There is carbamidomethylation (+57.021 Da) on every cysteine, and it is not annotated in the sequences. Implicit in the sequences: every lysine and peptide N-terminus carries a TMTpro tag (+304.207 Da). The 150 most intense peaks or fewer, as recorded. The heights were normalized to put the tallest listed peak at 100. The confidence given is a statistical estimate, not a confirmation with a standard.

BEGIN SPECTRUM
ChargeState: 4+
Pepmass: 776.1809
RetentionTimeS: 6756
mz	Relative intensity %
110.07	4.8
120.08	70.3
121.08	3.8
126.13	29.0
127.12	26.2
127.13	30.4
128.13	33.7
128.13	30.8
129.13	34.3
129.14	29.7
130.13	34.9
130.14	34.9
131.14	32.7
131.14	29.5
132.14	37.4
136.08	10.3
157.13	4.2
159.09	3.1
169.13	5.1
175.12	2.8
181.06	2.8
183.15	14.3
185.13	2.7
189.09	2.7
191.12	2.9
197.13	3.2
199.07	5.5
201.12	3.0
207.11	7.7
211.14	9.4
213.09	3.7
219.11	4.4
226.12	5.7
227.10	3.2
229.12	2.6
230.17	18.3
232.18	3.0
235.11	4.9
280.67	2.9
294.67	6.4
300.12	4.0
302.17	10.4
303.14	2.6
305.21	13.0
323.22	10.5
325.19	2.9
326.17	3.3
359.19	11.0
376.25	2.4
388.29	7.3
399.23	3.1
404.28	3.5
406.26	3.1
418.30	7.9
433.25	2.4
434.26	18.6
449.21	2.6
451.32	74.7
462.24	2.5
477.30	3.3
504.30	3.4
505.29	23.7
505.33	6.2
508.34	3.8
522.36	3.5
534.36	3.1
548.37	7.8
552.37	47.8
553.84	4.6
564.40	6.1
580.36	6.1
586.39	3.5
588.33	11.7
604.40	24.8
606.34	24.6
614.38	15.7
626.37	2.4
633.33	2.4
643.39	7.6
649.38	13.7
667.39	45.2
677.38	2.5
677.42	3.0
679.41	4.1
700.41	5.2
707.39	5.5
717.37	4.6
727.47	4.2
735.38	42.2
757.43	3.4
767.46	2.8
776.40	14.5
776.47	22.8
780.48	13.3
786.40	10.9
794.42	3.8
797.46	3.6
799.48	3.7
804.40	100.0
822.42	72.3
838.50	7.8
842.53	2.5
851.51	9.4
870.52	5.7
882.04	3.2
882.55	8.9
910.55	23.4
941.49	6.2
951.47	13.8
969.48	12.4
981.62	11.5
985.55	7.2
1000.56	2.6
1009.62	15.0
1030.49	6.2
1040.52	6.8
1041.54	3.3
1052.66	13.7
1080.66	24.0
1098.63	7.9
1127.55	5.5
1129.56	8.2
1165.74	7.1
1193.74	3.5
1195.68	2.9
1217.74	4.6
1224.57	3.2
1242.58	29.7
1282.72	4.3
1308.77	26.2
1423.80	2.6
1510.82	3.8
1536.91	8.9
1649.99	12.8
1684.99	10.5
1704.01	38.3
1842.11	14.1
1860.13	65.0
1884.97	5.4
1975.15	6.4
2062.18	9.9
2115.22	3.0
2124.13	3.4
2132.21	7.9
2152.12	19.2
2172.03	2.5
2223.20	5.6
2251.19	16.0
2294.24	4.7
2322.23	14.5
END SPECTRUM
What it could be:
- EATESFASDPILYRPVAVALDTK	confident
Molecular formula: C128[13C]14H227N29[15N]4O43; Monoisotopic mass: 3100.6942 Da; Error: +0.1 ppm; Intensity explained: 71%; Backbone bonds with an ion: 19 of 22; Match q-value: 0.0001; Measured neutral mass: 3100.694 Da; Order taken from the database: Y13-R14, P15-A17
Ions assigned:
* 120.08 = imm F
* 121.08 = imm F 13C
* 126.13 = reporter ion
* 127.12 = reporter ion
* 127.13 = reporter ion
* 128.13 = reporter ion
* 128.13 = reporter ion
* 129.13 = reporter ion
* 129.14 = reporter ion
* 130.13 = reporter ion
* 130.14 = reporter ion
* 131.14 = reporter ion
* 131.14 = reporter ion
* 132.14 = reporter ion
* 136.08 = imm Y
* 157.13 = int AL-CO
* 169.13 = int PV-CO
* 183.15 = int PI-CO
* 185.13 = int AL
* 191.12 = int FA-CO
* 197.13 = int PV
* 201.12 = int LD-CO
* 207.11 = int SF-CO
* 211.14 = int PI
* 213.09 = int DP
* 219.11 = int FA
* 229.12 = int LD
* 235.11 = int SF
* 300.12 = int SDP
* 305.21 = cleaved tag
* 325.19 = y3-H2O++
* 326.17 = int DPI
* 406.26 = a1
* 433.25 = int LYR
* 434.26 = b1
* 451.32 = y1
* 477.30 = a2
* 505.29 = b2
* 534.36 = y2-H2O
* 552.37 = y2
* 588.33 = b3-H2O
* 606.34 = b3
* 643.39 = int PILYR
* 649.38 = y3-H2O
* 667.39 = y3
* 707.39 = a4
* 717.37 = b4-H2O
* 735.38 = b4
* 780.48 = y4
* 794.42 = a5
* 804.40 = b5-H2O
* 822.42 = b5
* 851.51 = y5
* 882.04 = y13++
* 941.49 = a6
* 951.47 = b6-H2O
* 969.48 = b6
* 1040.52 = b7
* 1127.55 = b8
* 1217.74 = y9
* 1224.57 = b9-H2O
* 1242.58 = b9
* 1536.91 = y11
* 1649.99 = y12
* 1842.11 = y14-H2O
* 1860.13 = y14
* 1884.97 = b14
* 1975.15 = y15
* 2062.18 = y16
* 2115.22 = y17-H2O
* 2124.13 = a17
* 2152.12 = b17
* 2223.20 = a18
* 2251.19 = b18
* 2294.24 = a19
* 2322.23 = b19

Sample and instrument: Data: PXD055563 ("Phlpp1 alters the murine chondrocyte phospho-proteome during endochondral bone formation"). Species: Mus musculus. The sample: material: chondrocytes; extract: total protein (unenriched); fraction: 04. Protease for the digest: trypsin. Data were collected on Orbitrap Fusion Lumos.